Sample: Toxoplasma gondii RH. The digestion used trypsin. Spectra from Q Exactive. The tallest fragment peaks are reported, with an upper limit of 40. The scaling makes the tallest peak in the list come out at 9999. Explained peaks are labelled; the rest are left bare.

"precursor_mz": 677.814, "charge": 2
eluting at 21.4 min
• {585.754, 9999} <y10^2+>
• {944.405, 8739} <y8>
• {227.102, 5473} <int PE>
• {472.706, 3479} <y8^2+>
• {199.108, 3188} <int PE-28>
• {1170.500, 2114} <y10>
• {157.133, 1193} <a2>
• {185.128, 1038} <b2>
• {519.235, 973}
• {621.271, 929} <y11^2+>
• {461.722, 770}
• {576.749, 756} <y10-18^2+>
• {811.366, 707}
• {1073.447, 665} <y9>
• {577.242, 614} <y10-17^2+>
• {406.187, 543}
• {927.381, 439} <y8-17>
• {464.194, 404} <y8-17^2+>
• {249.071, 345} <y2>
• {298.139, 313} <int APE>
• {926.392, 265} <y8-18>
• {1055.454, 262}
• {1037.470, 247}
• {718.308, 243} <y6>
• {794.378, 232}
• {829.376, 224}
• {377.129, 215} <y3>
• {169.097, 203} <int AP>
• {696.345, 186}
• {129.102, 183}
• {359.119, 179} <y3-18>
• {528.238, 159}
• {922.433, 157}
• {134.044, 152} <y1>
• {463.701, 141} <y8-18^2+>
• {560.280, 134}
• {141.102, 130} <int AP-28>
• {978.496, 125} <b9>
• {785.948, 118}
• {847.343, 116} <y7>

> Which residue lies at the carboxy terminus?
Aspartate, written D.

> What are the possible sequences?
IAPEPERGQQDD, probability 0.99

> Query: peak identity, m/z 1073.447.
m/z 1073.447 is y9: the last 9 residues (EPERGQQDD), charge 1+.

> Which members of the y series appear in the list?
y1, y2, y3, y6, y7, y8, y9, y10 and y11.

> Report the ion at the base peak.
m/z 585.754 = y10^2+; the last 10 residues (PEPERGQQDD), charge 2+.